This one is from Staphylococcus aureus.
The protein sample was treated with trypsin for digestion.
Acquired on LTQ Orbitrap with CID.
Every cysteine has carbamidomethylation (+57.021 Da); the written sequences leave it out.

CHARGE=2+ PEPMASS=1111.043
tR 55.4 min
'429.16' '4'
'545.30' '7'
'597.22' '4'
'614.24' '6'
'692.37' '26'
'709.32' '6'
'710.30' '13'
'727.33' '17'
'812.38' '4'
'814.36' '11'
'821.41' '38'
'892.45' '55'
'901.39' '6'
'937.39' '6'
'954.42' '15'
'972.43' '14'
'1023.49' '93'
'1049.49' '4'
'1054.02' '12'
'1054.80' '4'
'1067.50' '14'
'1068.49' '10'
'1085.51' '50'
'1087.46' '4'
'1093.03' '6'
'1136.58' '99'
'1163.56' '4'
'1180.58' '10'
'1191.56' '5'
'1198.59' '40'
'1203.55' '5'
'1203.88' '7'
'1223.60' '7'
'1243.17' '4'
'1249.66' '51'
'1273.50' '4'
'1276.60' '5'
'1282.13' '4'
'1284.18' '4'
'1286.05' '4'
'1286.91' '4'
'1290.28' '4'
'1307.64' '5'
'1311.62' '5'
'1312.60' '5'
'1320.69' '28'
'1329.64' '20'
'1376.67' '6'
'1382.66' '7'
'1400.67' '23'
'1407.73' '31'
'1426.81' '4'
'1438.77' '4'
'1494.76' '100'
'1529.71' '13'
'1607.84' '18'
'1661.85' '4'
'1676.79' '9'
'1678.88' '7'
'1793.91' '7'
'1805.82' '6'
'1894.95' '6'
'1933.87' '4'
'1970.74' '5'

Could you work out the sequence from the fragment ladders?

With a charge of 2+, the precursor at m/z 1111.043 amounts to 2220.071 Da as a neutral molecule.

y ladder, starting at 19.018 for water plus a proton, read from the C-terminus:
y? 545.30: +526.28 = a stretch of undetermined residues
y? 692.37: +147.07 = F
y? 821.41: +129.04 = E
y? 892.45: +71.04 = A
y? 1023.49: +131.04 = M
y? 1136.58: +113.09 = L/I
y? 1249.66: +113.08 = L/I
y? 1320.69: +71.03 = A
y? 1407.73: +87.04 = S
y? 1494.76: +87.03 = S
y? 1607.84: +113.08 = L/I
y? 1678.88: +71.04 = A
y? 1793.91: +115.03 = D
y? 1894.95: +101.04 = T
Spacing between the final y ion and MH+: 326.13 = a mass that would fit Y + Y

We read the b series from the N-terminus, starting from a proton (1.007):
b? 614.24: +613.23 = a stretch of undetermined residues
b? 727.33: +113.09 = L/I
b? 814.36: +87.03 = S
b? 901.39: +87.03 = S
b? 972.43: +71.04 = A
b? 1085.51: +113.08 = L/I
b? 1198.59: +113.08 = L/I
b? 1329.64: +131.05 = M
b? 1400.67: +71.03 = A
b? 1529.71: +129.04 = E
b? 1676.79: +147.08 = F
b? 1805.82: +129.03 = E
b? 1933.87: +128.05 = Q
MH+ minus water minus the last b ion: 269.20 = tentatively L/I + R, order unknown

These singly charged ions give only part of the sequence: <326.13>TDALSSALLMAEFEQ<269.20>. Leu and Ile weigh the same, so both are written L.

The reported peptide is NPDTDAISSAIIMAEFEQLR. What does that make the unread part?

NPD weighs 326.123, for the gap of 326.13.
LR weighs 269.185, for the gap of 269.20.
Peptide mass: 2220.073 Da (calculated).

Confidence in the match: near certain, 99%
Assigned peaks:
internal PDTD 429.16
y4 545.30
b6-17 597.22
b6 614.24
y5 692.37
b7-18 709.32
b7-17 710.30
b7 727.33
b8 814.36
y6 821.41
y7 892.45
b9 901.39
b10-18 954.42
b10 972.43
y8 1023.49
y19^2 1054.02
b11-18 1067.50
b11-17 1068.49
b11 1085.51
y9 1136.58
b12-18 1180.58
b12 1198.59
y10 1249.66
b13-18 1311.62
b13-17 1312.60
y11 1320.69
b13 1329.64
b14-18 1382.66
b14 1400.67
y12 1407.73
y13 1494.76
b15 1529.71
y14 1607.84
y15-17 1661.85
b16 1676.79
y15 1678.88
y16 1793.91
b17 1805.82
y17 1894.95
b18 1933.87